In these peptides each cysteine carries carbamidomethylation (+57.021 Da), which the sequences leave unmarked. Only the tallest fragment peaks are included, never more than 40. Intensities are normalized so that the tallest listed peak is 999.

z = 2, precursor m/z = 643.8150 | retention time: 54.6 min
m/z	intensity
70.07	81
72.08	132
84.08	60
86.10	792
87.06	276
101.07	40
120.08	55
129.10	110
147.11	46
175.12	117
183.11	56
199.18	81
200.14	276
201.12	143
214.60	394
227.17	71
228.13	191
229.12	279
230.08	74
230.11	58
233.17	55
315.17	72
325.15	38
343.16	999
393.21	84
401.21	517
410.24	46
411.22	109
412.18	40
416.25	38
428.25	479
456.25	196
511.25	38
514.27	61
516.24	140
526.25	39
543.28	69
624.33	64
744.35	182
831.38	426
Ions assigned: 175.12 is y1, 401.21 is y3, 516.24 is y4, 744.35 is y6, 831.38 is y7, 229.12 is b2, 343.16 is b3, 456.25 is b4, 543.28 is b5, 325.15 is b3-18, 526.25 is b5-17, 624.33 is b6-18, 201.12 is a2, 315.17 is a3, 428.25 is a4, 200.14 is int. NI-28, 228.13 is int. NI, 230.08 is int. DN, 70.07 is imm(P), 72.08 is imm(V), 86.10 is imm(L/I), 87.06 is imm(N)
ID: LDNISVEDPER
Confidence: 0.99
Mods: none
Molecular formula: C53H87N15O22
Precursor error: +0.3 ppm
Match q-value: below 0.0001
Order not fixed by the main ion series: L1-D2, V6-E7, P9-E10

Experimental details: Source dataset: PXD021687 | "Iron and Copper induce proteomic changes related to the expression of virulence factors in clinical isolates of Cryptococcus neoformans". The sample was sourced from Cryptococcus neoformans VNI. Cells were broken by bead beating in lysis buffer and the cytoplasmic extract was cleaned on a concentrator gel. Proteins were reduced, alkylated and digested in-gel with trypsin. Label-free nanoLC-MS/MS was run on an EASY-nLC1000 with a Q Exactive HF. Experimental condition: strain: clinical isolate 2807 (VNI); material: cytoplasmic protein extract of yeast cells; medium: minimal medium. Digestion of the proteins employed trypsin. MS instrument: Q Exactive HF.